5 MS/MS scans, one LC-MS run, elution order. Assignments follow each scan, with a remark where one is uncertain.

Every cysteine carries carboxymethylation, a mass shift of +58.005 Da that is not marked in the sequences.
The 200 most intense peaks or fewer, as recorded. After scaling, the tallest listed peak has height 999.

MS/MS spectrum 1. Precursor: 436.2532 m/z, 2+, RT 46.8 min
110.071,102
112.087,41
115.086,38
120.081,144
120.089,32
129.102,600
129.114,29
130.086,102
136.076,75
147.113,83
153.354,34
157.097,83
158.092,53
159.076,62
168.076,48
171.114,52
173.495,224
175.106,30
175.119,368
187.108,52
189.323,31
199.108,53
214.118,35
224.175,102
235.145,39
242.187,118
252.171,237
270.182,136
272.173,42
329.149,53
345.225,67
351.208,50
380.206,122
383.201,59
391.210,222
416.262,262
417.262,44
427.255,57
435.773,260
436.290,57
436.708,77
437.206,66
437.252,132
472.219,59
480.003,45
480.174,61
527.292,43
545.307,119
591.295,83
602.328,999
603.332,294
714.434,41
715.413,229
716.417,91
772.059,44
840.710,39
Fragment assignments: 175.119 y1 +R | 345.225 y3 +AV | 416.262 y4 +A | 545.307 y5 +E | 602.328 y6 +G | 715.413 y7 +L | 157.097 b1 +(fo)-K | 270.182 b2 +L | 527.292 b5 +GEA | 158.092 y1-NH3 | 252.171 b2-H2O | 129.102 a1 | 242.187 a2 | 427.255 parent-H2O++ | 171.114 LG internal | 329.149 GEAA internal | 112.087 imm(R-NH3) | 129.114 imm(R) | 417.262 y4 M+1 | 603.332 y6 M+1 | 716.417 y7 M+1
Match: (fo)-KLGEAAVR (probable)
Molecular formula: C37H66N12O12
Intensity explained: 59%
Taxon: Homo sapiens
Residues the ladder does not order: A6-V7

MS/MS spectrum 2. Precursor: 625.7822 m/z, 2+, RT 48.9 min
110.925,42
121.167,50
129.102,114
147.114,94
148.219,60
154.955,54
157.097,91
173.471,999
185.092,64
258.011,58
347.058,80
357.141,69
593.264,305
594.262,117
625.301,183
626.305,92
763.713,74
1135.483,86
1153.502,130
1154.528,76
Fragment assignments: 147.114 y1 +K | 593.264 y5 | 1153.502 y11 | 185.092 b2 +PS | 357.141 b4 +GD | 129.102 y1-H2O | 1135.483 y11-H2O | 157.097 a2
Match: PSGDSTLPTCSK (probable)
Molecular formula: C50H83N13O22S
Intensity explained: 34%
Taxon: Homo sapiens
Specificity: one end was not made by the enzyme
Residues the ladder does not order: G3-D4, S5-L7, P8-S11

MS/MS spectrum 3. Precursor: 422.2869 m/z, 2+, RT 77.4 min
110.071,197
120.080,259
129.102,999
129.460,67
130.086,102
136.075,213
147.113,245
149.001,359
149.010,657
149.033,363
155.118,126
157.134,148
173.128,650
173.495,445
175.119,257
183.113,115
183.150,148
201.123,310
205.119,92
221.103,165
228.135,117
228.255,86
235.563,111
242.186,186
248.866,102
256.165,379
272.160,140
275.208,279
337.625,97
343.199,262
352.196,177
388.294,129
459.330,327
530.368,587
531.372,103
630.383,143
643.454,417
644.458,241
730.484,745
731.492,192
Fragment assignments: 147.113 y1 +K | 275.208 y2 +K | 388.294 y3 +L | 459.330 y4 +A | 530.368 y5 +A | 643.454 y6 +L | 730.484 y7 +S | 201.123 b2 +LS | 129.102 y1-H2O | 130.086 y1-NH3 | 183.113 b2-H2O | 173.128 a2 | 256.165 LAA internal | 272.160 SLA internal | 343.199 SLAA internal | 531.372 y5 M+1 | 644.458 y6 M+1 | 731.492 y7 M+1
Match: LSLAALKK (secure)
Molecular formula: C39H74N10O10
Intensity explained: 58%
Taxon: Homo sapiens
Specificity: one end was not made by the enzyme
Residues the ladder does not order: none

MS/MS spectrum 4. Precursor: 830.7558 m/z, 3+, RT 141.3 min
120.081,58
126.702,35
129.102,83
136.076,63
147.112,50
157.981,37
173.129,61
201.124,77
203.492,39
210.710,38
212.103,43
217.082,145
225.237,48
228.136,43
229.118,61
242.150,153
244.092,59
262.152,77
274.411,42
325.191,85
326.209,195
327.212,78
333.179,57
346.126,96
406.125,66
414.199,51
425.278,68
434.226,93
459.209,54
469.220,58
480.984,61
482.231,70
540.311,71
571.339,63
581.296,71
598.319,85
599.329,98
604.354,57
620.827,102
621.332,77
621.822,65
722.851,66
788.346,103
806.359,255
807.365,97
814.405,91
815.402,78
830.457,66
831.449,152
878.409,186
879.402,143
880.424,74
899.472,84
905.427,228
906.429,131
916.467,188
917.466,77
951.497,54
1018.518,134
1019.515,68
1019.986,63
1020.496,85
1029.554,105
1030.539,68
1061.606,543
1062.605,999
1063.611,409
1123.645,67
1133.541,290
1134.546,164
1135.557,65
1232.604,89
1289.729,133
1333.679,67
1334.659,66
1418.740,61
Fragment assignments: 147.112 y1 +K | 333.179 y3 +GE | 434.226 y4 +T | 806.359 y7 +S(fo)QE | 905.427 y8 +V | 1018.518 y9 +L | 1133.541 y10 +D | 1232.604 y11 +V | 217.082 b2 +SE | 346.126 b3 +E | 459.209 b4 +I | 916.467 b8 | 1029.554 b9 +L | 129.102 y1-H2O | 788.346 y7-H2O | 722.851 y13-NH3++ | 620.827 b11-H2O++ | 621.332 b11-H2O++ M+1 | 807.365 y7 M+1 | 906.429 y8 M+1 | 917.466 b8 M+1 | 1019.515 y9 M+1 | 1134.546 y10 M+1 | 1135.557 y10 M+2
Match: SEEIKDTILQTVDLVS(fo)QETGEK (probable)
Molecular formula: C105H176N26O43
Intensity explained: 33%
Taxon: Homo sapiens
Residues the ladder does not order: S1-E2, K5-I8, Q10-T11, S16-E18, G20-E21

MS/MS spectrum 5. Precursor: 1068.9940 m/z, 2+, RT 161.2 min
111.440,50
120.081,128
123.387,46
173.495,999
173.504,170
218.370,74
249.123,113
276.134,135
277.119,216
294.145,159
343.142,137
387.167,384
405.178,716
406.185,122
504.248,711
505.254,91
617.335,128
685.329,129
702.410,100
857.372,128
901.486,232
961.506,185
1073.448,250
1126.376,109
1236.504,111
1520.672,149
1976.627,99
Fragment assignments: 685.329 y5 | 857.372 y7 +GD | 1073.448 y9 +SE | 1236.504 y10 +Y | 1520.672 y13 +GNL | 277.119 b2 +(fo)-TF | 405.178 b3 +Q | 504.248 b4 +V | 617.335 b5 +L | 901.486 b8 +GNL | 387.167 b3-H2O | 249.123 a2 | 276.134 FQ internal | 120.081 imm(F) | 406.185 b3 M+1 | 505.254 b4 M+1
Match: (fo)-TFQVLGNLYSEGDCTYLK (outside chance)

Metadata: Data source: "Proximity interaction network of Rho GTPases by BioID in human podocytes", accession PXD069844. Source species: Homo sapiens. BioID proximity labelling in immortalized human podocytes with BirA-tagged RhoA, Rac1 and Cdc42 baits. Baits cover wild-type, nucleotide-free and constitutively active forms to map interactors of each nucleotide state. Experimental condition: material: immortalized podocytes, streptavidin pulldown. The digest was prepared with trypsin. Instrument used: Orbitrap Fusion.